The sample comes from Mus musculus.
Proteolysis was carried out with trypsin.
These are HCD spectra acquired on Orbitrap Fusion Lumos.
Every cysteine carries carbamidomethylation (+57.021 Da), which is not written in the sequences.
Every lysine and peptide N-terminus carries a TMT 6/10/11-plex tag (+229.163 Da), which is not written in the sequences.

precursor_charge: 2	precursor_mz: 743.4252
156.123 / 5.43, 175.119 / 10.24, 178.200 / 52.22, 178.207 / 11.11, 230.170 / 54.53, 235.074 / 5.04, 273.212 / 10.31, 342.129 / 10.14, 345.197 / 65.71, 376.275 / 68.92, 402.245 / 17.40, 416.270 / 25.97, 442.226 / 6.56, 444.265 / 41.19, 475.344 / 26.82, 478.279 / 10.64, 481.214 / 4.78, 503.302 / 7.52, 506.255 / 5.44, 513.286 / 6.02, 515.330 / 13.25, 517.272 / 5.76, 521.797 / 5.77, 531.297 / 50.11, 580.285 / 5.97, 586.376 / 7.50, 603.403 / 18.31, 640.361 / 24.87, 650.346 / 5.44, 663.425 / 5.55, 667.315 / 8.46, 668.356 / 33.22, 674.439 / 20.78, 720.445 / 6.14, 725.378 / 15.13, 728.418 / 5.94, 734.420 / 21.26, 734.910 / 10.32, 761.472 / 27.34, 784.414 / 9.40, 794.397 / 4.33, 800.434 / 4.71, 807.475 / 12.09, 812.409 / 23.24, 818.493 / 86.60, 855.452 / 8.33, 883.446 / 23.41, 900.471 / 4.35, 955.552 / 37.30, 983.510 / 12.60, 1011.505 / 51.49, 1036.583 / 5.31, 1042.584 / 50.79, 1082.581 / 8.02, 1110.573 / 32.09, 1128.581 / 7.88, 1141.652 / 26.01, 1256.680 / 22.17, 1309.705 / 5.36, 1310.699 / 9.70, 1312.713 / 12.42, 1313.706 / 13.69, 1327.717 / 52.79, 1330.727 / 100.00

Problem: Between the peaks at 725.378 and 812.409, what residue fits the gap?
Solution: For a gap of 87.031, the match is serine (S), with residue mass 87.032.

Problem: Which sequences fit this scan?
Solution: DVSHGSAQVK, 99%

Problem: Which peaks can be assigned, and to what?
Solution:
- y1, 376.275
- y2, 475.344
- y3, 603.403
- y4, 674.439
- y5, 761.472
- y6, 818.493
- y7, 955.552
- y7²⁺, 478.279
- y8, 1042.584
- y8²⁺, 521.797
- y9, 1141.652
- b1, 345.197
- b2, 444.265
- b3, 531.297
- b4, 668.356
- b5, 725.378
- b6, 812.409
- b7, 883.446
- b7²⁺, 442.226
- b8, 1011.505
- b8²⁺, 506.255
- b9, 1110.573
- y3-NH3, 586.376
- b3-H2O, 513.286
- b4-H2O, 650.346
- b6-H2O, 794.397
- a2, 416.270
- a3, 503.302
- a4, 640.361
- a6, 784.414
- a7, 855.452
- a8, 983.510
- a9, 1082.581
- precursor-H2O²⁺, 734.420
- precursor-NH3²⁺, 734.910
- tag ion, 230.170

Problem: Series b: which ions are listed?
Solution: b1, b2, b3, b4, b5, b6, b7, b8 and b9.

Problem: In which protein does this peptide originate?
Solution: Hemoglobin subunit alpha (Hba, P01942), residues 48 to 57 (other genes whose proteins hold it: 8).

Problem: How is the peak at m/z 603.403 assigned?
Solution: Peak m/z 603.403 -> y3: the last 3 residues (QVK), charge 1+.

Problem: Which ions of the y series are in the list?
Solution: y1, y2, y3, y4, y5, y6, y7, y8 and y9.